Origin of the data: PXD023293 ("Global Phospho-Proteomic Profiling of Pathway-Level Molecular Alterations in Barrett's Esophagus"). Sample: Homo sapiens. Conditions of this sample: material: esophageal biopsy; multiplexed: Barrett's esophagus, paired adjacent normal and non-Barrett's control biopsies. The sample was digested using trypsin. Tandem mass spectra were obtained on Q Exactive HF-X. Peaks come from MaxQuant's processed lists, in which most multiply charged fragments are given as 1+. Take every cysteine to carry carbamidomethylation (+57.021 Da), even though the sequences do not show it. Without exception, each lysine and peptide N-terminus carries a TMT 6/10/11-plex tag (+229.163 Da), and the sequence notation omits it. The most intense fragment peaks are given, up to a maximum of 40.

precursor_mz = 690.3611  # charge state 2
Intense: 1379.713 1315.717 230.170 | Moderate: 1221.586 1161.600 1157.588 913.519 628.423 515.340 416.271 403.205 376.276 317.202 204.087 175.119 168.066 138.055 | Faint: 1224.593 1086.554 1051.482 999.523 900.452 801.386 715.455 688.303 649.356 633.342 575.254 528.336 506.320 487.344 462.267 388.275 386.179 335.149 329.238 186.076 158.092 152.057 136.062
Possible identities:
- VAQLSSTECR	highly likely, 90%
Modified residues: only the fixed ones | Molecular formula: C53[13C]4H99N16[15N]O20S | Precursor mass error: -0.1 ppm | Matched intensity: 24% | Protein's organism: Homo sapiens | Measured neutral mass: 1378.708 Da | Order not shown by the fragments: A2-Q3, L4-E8
Ion assignments:
m/z 175.12: y1
m/z 335.15: y2
m/z 1051.48: y9
m/z 329.24: b1
m/z 528.34: b3
m/z 158.09: y1-NH3
m/z 1379.71: parent
m/z 230.17: intact tag